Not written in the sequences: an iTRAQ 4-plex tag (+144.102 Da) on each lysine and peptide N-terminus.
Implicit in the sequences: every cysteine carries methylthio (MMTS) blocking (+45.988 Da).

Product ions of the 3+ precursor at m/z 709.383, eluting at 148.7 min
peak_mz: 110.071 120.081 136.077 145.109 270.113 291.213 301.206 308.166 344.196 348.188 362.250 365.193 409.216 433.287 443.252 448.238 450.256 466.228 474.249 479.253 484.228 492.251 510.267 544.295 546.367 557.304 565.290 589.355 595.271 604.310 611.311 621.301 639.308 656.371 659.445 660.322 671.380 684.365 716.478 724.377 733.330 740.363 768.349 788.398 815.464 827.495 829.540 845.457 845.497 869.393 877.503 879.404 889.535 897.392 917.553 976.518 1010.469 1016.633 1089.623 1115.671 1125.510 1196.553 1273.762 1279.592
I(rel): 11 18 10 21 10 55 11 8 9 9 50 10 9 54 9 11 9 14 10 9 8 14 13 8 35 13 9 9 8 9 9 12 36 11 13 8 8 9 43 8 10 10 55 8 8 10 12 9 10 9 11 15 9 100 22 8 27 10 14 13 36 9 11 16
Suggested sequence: YTTEEEIDATIGLIAAK (confident)
Modified residues: only the fixed ones
Chemical formula: C89[13C]6H156N20[15N]2O32
Monoisotopic mass: 2125.1398 Da
Intensity explained: 59%
Bonds covered: 14 of 16
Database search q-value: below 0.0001
Protein: Cysteine desulfurase IscS (iscS, A0A2W1KIH7)
Species: Acidithiobacillus ferrooxidans
Residues whose order the peaks leave open: Y1-T2, T10-I11
Fragment assignments: 897.392 is b6, 768.349 is b5, 291.213 is y1, 433.287 is y3, 362.250 is y2, 716.478 is y6, 1125.510 is b8, 639.308 is b4, 546.367 is y4, 1010.469 is b7, 145.109 is cleaved tag, 1279.592 is b10-H2O, 492.251 is b3-H2O, 510.267 is b3, 659.445 is y5, 621.301 is b4-H2O, 136.077 is immonium Y, 869.393 is a6, 409.216 is b2, 1196.553 is b9, 611.311 is a4, 671.380 is y12-NH3²⁺

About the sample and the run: The sample originates from Acidithiobacillus ferrooxidans ATCC 53993. Conditions of this sample: strain: ATCC 53993; material: cells; itraq mix: control (114), adapted to 100 mM CdSO4 (115), 60 min shock in 75 mM CdSO4 (116). Protein cleavage by trypsin. MS/MS acquired on TripleTOF 5600.